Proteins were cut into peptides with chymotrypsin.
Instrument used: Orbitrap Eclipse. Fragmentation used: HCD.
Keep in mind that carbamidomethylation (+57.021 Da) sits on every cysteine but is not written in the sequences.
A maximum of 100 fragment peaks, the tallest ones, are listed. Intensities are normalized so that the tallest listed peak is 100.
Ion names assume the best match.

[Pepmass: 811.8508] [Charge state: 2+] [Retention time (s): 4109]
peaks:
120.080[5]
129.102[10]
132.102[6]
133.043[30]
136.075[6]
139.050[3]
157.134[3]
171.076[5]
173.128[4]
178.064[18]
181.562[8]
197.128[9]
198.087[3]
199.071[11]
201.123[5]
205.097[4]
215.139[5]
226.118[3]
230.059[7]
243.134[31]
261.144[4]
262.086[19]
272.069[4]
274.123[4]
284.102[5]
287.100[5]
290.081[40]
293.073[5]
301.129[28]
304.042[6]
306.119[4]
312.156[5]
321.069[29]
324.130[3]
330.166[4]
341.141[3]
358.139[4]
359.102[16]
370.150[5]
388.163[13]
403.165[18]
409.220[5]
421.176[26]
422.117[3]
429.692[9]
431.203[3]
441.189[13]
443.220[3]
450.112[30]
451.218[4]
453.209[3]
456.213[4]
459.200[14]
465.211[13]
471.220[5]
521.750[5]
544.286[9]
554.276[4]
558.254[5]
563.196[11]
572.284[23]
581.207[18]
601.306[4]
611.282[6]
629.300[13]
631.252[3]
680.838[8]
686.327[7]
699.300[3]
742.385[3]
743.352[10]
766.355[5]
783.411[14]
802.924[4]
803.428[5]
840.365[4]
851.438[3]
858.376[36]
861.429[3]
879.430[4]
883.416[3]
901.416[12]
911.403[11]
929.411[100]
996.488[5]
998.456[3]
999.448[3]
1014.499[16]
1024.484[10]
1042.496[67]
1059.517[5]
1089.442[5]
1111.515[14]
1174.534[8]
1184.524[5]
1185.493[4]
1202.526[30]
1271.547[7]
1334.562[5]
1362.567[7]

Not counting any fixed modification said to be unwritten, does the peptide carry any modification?
No modification to report.

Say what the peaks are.
m/z 132.102: y1
m/z 133.043: imm. C(cam)
m/z 136.075: imm. Y
m/z 243.134: y2-H2O
m/z 261.144: y2
m/z 262.086: int(CE-CO)
m/z 272.069: int(CE-H2O)
m/z 274.123: int(LC)
m/z 287.100: int(GGGD)
m/z 290.081: int(CE)
m/z 293.073: int(CC-CO)
m/z 301.129: b2
m/z 321.069: int(CC)
m/z 370.150: b3-H2O
m/z 388.163: b3
m/z 403.165: y3-H2O
m/z 409.220: int(HSAL)
m/z 421.176: y3
m/z 429.692: b9^2+
m/z 431.203: a4
m/z 441.189: b4-H2O
m/z 450.112: int(CCE)
m/z 459.200: b4
m/z 465.211: b10^2+
m/z 521.750: b11^2+
m/z 544.286: a5
m/z 554.276: b5-H2O
m/z 563.196: y4-H2O
m/z 572.284: b5
m/z 581.207: y4
m/z 601.306: a6
m/z 629.300: b6
m/z 686.327: b7
m/z 743.352: b8
m/z 840.365: b9-H2O
m/z 858.376: b9
m/z 901.416: a10
m/z 911.403: b10-H2O
m/z 929.411: b10
m/z 1014.499: a11
m/z 1024.484: b11-H2O
m/z 1042.496: b11
m/z 1174.534: a12
m/z 1184.524: b12-H2O
m/z 1202.526: b12
m/z 1334.562: a13
m/z 1362.567: b13

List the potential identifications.
YHSALGGGDALCCEL, very strong, 99%

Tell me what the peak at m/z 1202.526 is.
m/z 1202.526, ion b12, the first 12 residues (YHSALGGGDALC), charge 1+.

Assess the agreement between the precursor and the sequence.
+0.4 ppm, based on a calculated m/z of 811.8505.